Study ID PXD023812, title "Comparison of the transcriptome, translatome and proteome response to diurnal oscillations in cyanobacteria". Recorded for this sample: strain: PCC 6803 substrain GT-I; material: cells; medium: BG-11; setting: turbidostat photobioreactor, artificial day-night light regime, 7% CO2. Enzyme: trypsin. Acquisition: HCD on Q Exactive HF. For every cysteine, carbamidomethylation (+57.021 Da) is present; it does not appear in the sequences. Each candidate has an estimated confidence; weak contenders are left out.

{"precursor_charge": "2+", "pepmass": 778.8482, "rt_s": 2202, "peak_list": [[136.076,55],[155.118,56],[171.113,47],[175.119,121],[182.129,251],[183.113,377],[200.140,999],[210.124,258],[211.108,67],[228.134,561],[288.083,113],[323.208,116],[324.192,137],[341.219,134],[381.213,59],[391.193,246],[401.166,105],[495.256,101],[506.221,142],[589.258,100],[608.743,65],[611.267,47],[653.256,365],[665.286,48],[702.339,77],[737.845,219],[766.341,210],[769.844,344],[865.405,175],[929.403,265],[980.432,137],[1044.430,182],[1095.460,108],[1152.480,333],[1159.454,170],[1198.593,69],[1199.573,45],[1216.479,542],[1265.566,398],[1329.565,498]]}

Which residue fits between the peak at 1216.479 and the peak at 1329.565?
It works out to 113.086, which fits leucine or isoleucine (L/I) (residue mass 113.084).

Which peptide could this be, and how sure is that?
QVLGN(+0.98)DYIM(+15.99)DSER
Confidence: high, 99%

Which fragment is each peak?
200.140	a2
228.134	b2
1216.479	y10
1329.565	y11
1265.566	y11-CH4SO
653.256	y5
769.844	p-H2O^2
1152.480	y10-CH4SO
929.403	y7
210.124	b2-H2O
391.193	y3
766.341	y6
1044.430	y8
865.405	y7-CH4SO
1159.454	y9
506.221	y4
980.432	y8-CH4SO
324.192	b3-NH3
341.219	b3
175.119	y1
323.208	b3-H2O
288.083	internal GN(+0.98)D
1095.460	y9-CH4SO
401.166	internal LGN(+0.98)D
495.256	b5-H2O
589.258	y5-CH4SO
702.339	y6-CH4SO
211.108	b2-NH3
608.743	y10^2
381.213	b4-NH3
136.076	Imm-Y
665.286	y11^2
611.267	b6-NH3
171.113	internal LG

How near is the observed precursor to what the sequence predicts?
With a calculated m/z of 778.8485, the error comes to -0.4 ppm.